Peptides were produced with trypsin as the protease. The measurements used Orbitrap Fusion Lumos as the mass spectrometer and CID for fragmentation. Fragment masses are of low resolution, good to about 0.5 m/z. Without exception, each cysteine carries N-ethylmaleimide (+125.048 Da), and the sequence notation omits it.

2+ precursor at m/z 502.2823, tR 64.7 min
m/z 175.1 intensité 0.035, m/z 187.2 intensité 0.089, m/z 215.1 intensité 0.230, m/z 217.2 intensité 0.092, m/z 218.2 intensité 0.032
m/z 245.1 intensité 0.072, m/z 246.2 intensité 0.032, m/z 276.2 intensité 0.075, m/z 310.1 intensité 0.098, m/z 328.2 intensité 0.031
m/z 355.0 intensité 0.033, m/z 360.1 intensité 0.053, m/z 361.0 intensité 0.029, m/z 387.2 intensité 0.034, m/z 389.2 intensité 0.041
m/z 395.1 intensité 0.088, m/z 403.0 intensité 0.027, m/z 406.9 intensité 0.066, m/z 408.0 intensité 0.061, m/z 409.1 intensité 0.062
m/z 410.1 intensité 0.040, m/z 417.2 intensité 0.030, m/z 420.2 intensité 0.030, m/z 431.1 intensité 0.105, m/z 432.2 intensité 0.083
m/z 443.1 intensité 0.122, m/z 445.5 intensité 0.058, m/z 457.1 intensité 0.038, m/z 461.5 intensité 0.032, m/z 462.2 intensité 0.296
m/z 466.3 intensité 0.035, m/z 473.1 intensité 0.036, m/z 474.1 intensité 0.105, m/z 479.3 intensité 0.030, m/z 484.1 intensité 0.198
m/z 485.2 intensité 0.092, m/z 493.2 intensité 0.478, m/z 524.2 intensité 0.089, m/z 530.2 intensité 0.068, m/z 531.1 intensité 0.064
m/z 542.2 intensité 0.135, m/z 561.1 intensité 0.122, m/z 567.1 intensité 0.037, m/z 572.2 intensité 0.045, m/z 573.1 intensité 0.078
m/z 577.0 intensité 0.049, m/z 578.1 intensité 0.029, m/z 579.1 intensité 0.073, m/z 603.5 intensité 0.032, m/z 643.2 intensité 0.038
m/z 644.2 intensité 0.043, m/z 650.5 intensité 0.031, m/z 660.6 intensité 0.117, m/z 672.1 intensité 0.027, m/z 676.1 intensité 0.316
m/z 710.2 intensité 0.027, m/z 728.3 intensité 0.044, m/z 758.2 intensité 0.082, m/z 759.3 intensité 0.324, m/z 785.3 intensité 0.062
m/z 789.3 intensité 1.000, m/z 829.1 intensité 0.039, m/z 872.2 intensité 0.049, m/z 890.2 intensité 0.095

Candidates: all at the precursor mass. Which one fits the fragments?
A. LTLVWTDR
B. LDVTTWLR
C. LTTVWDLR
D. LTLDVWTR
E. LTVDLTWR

Answer: D
In terms of matched b and y ions, the counts are 10 for A, 8 for B, 8 for C, 15 for D and 11 for E.

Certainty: 0.99
Peak identities: 175.1 y1 | 187.2 a2 | 215.1 b2 | 276.2 y2 | 310.1 b3-H2O | 328.2 b3 | 395.1 y6++ | 443.1 b4 | 462.2 y3 | 493.2 parent-H2O++ | 524.2 b5-H2O | 542.2 b5 | 561.1 y4 | 676.1 y5 | 710.2 b6-H2O | 728.3 b6 | 789.3 y6 | 890.2 y7